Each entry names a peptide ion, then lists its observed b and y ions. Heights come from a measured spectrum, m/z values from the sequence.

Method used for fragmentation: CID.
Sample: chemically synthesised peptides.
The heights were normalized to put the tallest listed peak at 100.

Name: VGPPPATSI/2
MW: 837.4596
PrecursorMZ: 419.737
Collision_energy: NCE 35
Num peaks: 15
132.1019 24 y1
157.0972 8 b2
219.1339 52 y2
254.1499 27 b3
320.1816 44 y3
351.2027 78 b4
391.2187 93 y4
448.2554 12 b5
488.2715 100 y5
519.2925 29 b6
585.3243 6 y6
620.3402 34 b7
682.3770 5 y7
707.3723 54 b8
739.3985 5 y8

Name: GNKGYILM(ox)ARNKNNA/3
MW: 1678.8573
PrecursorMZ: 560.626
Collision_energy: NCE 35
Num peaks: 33
172.0717 1 b2
179.0977 1 b4^2+
204.0979 1 y2
280.6430 1 y5^2+
300.1666 3 b3
317.1714 1 b6^2+
318.1408 1 y3
357.1881 3 b4
373.7134 1 b7^2+
394.2121 1 y7^2+
446.2358 1 y4
447.2311 2 b8^2+
467.7298 3 y8^2+
520.2514 9 b5
524.2719 26 y9^2+
560.8002 1 b10^2+
580.8138 18 y10^2+
617.8217 3 b11^2+
633.3355 6 b6
662.3455 25 y11^2+
681.8692 21 b12^2+
690.8563 100 y12^2+
716.3798 2 y6
738.8906 6 b13^2+
746.4196 6 b7
754.9037 20 y13^2+
787.4169 4 y7
795.9121 1 b14^2+
893.4550 1 b8
934.4523 1 y8
1047.5364 1 y9
1120.5931 1 b10
1323.6838 1 y11

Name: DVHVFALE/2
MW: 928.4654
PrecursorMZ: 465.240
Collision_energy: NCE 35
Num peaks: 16
148.0604 27 y1
215.1026 1 b2
226.1186 1 b4^2+
261.1445 14 y2
332.1816 4 y3
335.1714 1 b6^2+
352.1616 3 b3
358.1923 1 y6^2+
391.7134 14 b7^2+
451.2299 2 b4
479.2500 1 y4
578.3184 2 y5
598.2984 7 b5
669.3355 23 b6
715.3774 2 y6
782.4196 100 b7

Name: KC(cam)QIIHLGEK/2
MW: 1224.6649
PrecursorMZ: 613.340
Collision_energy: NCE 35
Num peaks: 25
276.1554 11 y2
289.1329 11 b2
292.1635 1 y5^2+
322.1834 1 b5^2+
333.1768 12 y3
348.7056 1 y6^2+
390.7129 5 b6^2+
405.2476 5 y7^2+
417.1915 2 b3
446.2609 16 y4
447.2549 7 b7^2+
475.7657 3 b8^2+
530.2755 5 b4
540.2869 36 b9^2+
549.2922 100 y9^2+
583.3198 26 y5
643.3596 9 b5
696.4039 18 y6
780.4185 14 b6
809.4880 14 y7
893.5026 15 b7
937.5466 20 y8
950.5240 4 b8
1079.5667 9 b9
1097.5771 30 y9